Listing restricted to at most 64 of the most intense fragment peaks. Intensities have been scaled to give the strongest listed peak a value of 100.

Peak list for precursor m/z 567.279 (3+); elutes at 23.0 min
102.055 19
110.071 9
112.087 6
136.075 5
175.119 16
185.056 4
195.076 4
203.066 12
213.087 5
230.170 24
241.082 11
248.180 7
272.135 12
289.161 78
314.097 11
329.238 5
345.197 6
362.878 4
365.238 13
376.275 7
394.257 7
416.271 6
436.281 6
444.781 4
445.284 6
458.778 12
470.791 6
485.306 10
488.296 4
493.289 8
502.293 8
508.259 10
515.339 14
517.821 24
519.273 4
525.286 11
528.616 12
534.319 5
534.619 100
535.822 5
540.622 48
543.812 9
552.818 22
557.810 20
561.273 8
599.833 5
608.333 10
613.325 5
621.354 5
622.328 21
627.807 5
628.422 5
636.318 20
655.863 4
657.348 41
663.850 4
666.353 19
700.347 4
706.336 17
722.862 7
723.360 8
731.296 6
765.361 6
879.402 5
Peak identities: immonium E 102.055, immonium R-NH3 112.087, y1 175.119, whole tag 230.170, y2-NH3 272.135, y2 289.161, b1 329.238, b2 416.271, b6^2 436.281, b7-H3PO4^2 470.791, b3 515.339, prec-H3PO4^3 534.619, prec-H2O^3 561.273, b9-H3PO4^2 599.833, b4 628.422, b10-H3PO4^2 657.348, b10^2 706.336, y6-H3PO4 731.296
Top hit: [+229.1629]-VSVLSRS[+79.9663]EEDNR
Estimated confidence: 0.95
Calculated mass: 1698.8141 Da
Explained intensity: 45%
Bonds covered: 7 of 11
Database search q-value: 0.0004
Protein: Dedicator of cytokinesis 5 (dock5, A8E1V7)
Taxon: Danio rerio

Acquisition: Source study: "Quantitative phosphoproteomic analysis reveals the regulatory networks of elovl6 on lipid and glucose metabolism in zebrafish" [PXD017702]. Taxonomy: Danio rerio. Conditions of this sample: material: liver; extract: IMAC phosphopeptide enrichment; tmt mix: wild type and elovl6 knockout livers. Enzyme: trypsin. Fragmentation was carried out by HCD, with Q Exactive Plus as the instrument.